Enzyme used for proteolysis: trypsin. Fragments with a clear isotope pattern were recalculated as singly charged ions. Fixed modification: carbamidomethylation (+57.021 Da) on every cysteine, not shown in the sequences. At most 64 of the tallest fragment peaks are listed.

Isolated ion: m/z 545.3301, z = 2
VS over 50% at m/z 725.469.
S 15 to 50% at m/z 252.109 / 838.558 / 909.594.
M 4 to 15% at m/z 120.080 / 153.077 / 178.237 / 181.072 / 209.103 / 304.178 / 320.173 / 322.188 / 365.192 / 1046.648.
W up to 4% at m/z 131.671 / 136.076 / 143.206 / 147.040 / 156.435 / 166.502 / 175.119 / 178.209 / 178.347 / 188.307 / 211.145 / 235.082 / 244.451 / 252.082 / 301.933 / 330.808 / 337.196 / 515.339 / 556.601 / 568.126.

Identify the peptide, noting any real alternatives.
{"[Carbamyl]-HAIPIIIGGR": 0.85}

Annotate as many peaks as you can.
- y_1, 175.12
- y_5, 515.34
- y_7, 725.47
- y_8, 838.56
- y_9, 909.59
- b_1, 181.07
- b_2, 252.11
- b_3, 365.19
- a_1, 153.08
- a_3, 337.20
- internal IP, 211.15